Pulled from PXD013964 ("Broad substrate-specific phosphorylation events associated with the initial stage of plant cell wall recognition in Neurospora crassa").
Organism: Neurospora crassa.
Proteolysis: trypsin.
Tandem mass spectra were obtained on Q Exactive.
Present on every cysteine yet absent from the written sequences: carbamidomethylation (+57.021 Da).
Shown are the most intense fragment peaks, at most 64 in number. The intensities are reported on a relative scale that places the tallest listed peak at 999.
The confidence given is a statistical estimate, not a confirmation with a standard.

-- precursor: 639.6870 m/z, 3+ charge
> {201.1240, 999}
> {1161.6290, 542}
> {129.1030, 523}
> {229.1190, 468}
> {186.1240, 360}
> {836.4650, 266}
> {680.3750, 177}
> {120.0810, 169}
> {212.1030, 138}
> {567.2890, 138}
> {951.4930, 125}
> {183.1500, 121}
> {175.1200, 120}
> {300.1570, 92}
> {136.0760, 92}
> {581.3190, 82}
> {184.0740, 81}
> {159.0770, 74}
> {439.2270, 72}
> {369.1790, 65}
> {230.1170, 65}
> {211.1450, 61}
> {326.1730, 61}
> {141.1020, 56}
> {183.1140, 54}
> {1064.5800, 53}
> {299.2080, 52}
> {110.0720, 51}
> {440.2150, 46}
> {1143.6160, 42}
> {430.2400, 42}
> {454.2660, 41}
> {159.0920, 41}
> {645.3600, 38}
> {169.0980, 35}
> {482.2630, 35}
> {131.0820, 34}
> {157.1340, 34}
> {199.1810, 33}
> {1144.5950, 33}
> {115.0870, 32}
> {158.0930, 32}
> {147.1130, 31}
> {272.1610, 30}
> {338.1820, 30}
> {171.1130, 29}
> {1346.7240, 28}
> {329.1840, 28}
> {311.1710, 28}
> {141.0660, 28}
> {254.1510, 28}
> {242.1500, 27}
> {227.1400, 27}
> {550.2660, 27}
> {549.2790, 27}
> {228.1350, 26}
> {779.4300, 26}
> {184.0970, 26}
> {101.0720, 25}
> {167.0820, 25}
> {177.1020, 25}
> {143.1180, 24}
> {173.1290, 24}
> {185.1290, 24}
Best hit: DLASALGKPLDGVLQTYR
Conf.: firm
Elemental formula: C85H141N23O27; Calculated monoisotopic mass: 1916.0367 Da; Precursor error: +1.3 ppm; From protein: Alcohol dehydrogenase (NCU06303, Q7SAC7); Protein positions: 118-135; Organism: Neurospora crassa
Fragment assignments:
175.12: y1
338.18: y2
439.23: y3
567.29: y4
680.38: y5
836.47: y7
951.49: y8
1064.58: y9
1161.63: y10
581.32: y10++
645.36: y11++
229.12: b2
300.16: b3
158.09: y1-NH3
549.28: y4-H2O
550.27: y4-NH3
1143.62: y10-H2O
1144.60: y10-NH3
369.18: b4-H2O
440.22: b5-H2O
201.12: a2
272.16: a3
131.08: AS-CO internal
141.07: AS-H2O internal
143.12: LG-CO internal
157.13: LA-CO internal
159.08: AS internal
171.11: LG internal
183.15: PL-CO internal
185.13: LA internal
186.12: GK internal
211.15: PL internal
242.15: LQ internal
299.21: LGK internal
326.17: PLD internal
329.18: SALG internal
454.27: KPLD internal
482.26: PLDGV internal
101.07: imm. Q
136.08: imm. Y